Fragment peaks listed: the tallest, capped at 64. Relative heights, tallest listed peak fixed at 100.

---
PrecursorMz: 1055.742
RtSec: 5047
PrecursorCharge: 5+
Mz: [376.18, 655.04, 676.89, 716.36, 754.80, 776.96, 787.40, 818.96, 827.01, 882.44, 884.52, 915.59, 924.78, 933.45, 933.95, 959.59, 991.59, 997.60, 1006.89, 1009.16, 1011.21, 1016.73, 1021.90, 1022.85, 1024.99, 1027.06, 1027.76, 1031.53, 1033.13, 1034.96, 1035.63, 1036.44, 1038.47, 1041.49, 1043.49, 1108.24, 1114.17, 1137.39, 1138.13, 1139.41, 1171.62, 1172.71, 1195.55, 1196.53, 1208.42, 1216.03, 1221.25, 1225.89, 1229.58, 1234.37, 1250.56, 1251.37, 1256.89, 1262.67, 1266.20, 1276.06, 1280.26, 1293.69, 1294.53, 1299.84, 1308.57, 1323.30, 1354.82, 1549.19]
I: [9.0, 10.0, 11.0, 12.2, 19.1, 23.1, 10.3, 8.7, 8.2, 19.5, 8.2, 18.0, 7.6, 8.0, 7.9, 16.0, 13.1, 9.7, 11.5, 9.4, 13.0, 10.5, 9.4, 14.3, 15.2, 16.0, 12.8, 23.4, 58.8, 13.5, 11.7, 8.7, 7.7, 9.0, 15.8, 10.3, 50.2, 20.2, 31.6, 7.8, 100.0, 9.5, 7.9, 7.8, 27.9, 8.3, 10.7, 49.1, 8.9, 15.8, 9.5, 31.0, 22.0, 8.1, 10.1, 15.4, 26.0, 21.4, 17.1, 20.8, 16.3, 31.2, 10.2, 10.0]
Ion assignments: y1 (376.18), y7++ (676.89), y9++ (776.96), y12++ (933.95), y22++ (1549.19), y25+++ (1114.17), y29+++ (1256.89), y31+++ (1323.30), b4 (716.36), b5 (787.40), b6 (915.59), b7 (1043.49), b8 (1171.62), b9 (1308.57), b9++ (655.04), b13++ (882.44), b21-H2O++ (1195.55), b8 iso1 (1172.71)
Leading candidate: (tmt)-LMEIAQQQHAQQQTAGADASANNAK(tmt)DDDVVDAEFEEVK(tmt)DK(tmt)
Match confidence: 90%
Mods: a TMT 6/10/11-plex tag on the N-terminus, a TMT 6/10/11-plex tag on K25, a TMT 6/10/11-plex tag on K38 and a TMT 6/10/11-plex tag on K40
Chemical formula: C212[13C]16H365N57[15N]4O79S
Intensity explained: 35%
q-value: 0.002
Source protein: Chaperone protein DnaK (dnaK, P0A6Z0)
Protein positions: 598-637
Measured neutral mass: 5273.674 Da

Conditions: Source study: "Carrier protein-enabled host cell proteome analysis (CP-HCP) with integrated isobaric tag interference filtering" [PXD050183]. Derived from Escherichia coli. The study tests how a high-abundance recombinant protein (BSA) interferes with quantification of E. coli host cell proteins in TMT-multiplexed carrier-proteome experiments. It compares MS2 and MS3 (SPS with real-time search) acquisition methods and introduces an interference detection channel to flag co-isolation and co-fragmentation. DH5-alpha E. coli grown in LB, lysed, trypsin-digested, TMT-labelled and multiplexed with varying carrier proteome and BSA; analysed on Orbitrap Fusion by data-dependent MS2 or SPS-MS3 with real-time search. Conditions of this sample: strain: DH5-alpha; material: cell lysate digest; medium: LB broth. Proteolysis: trypsin. Instrument used: Orbitrap Fusion. Fragmentation used: CID. Low-resolution MS/MS; allow 0.5 m/z on fragment masses.